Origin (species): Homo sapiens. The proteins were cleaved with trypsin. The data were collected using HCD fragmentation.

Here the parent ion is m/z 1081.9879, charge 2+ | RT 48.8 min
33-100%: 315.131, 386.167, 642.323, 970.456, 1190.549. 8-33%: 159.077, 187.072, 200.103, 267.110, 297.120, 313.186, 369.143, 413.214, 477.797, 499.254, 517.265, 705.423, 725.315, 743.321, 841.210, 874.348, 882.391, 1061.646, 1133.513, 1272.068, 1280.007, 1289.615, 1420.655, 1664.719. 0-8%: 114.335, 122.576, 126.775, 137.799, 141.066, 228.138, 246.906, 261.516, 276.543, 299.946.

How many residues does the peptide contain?
19 residues in total.

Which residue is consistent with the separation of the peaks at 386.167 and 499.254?
The gap is 113.087, which matches leucine or isoleucine (L/I), residue mass 113.084.

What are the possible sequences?
* N(deam)AQAIEDMVGYAQETQHEK, probability 95%

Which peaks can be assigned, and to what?
y3 = 413.21, y5 = 642.32, y8 = 970.46, y9 = 1133.51, y10 = 1190.55, y11 = 1289.62, y12 = 1420.66, y14 = 1664.72, b2 = 187.07, b3 = 315.13, b4 = 386.17, b5 = 499.25, b7 = 743.32, b8 = 874.35, y7-NH3 = 882.39, b3-H2O = 297.12, b4-NH3 = 369.14, b7-H2O = 725.32, a2 = 159.08, AQ internal = 200.10, HE internal = 267.11, QAI internal = 313.19

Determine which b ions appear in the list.
b2, b3, b4, b5, b7 and b8.